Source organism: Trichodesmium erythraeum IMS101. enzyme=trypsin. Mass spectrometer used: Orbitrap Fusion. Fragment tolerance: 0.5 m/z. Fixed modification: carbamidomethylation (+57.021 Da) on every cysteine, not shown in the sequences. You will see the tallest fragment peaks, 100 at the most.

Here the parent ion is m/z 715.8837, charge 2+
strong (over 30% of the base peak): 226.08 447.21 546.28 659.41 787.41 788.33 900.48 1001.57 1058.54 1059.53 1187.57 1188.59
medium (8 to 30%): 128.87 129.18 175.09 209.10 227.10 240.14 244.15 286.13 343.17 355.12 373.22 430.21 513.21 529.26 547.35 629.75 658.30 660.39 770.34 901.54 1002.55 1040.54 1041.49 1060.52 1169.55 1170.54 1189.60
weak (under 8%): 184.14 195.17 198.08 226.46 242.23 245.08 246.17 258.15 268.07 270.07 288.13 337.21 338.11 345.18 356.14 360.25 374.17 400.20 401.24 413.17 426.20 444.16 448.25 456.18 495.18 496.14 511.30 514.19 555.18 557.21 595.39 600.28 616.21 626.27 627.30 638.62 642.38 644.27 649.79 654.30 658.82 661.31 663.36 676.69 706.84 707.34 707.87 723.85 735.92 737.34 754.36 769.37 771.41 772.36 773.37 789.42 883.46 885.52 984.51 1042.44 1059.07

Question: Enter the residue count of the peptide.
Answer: Residue count: 13.

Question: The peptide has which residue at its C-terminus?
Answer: R, that is, arginine.

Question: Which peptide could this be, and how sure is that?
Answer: DKEGTLQIVSNAR [almost certain]

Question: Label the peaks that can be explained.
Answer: 175.09 -> y1+; 226.08 -> b2-H2O+; 244.15 -> b2+; 246.17 -> y2+; 343.17 -> y3-NH3+; 345.18 -> a3+; 355.12 -> b3-H2O+; 360.25 -> y3+; 373.22 -> b3+; 374.17 -> b3+ M+1; 413.17 -> b4-NH3+; 430.21 -> b4+; 447.21 -> y4+; 448.25 -> y4+ M+1; 513.21 -> b5-H2O+; 529.26 -> y5-NH3+; 546.28 -> y5+; 547.35 -> y5+ M+1; 626.27 -> b6-H2O+; 642.38 -> y6-NH3+; 644.27 -> b6+; 658.30 -> y12++; 659.41 -> y6+; 660.39 -> y6+ M+1; 754.36 -> b7-H2O+; 769.37 -> y7-H2O+; 770.34 -> y7-NH3+; 771.41 -> y7-NH3+ M+1; 772.36 -> b7+; 773.37 -> b7+ M+1; 787.41 -> y7+; 788.33 -> y7+ M+1; 883.46 -> y8-NH3+; 885.52 -> b8+; 900.48 -> y8+; 901.54 -> y8+ M+1; 1001.57 -> y9+; 1002.55 -> y9+ M+1; 1040.54 -> y10-H2O+; 1041.49 -> y10-NH3+; 1042.44 -> y10-NH3+ M+1; 1058.54 -> y10+; 1169.55 -> y11-H2O+; 1170.54 -> y11-H2O+ M+1; 1187.57 -> y11+; 1188.59 -> y11+ M+1

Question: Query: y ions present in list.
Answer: y1, y2, y3, y4, y5, y6, y7, y8, y9, y10, y11 and y12.

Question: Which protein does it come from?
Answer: Anti-sigma-factor antagonist (STAS) domain protein (Tery_2311, Q112N9), residues 26 to 38.

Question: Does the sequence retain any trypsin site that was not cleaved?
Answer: 1 in total, after K2.

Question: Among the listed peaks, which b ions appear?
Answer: b2, b3, b4, b6, b7 and b8.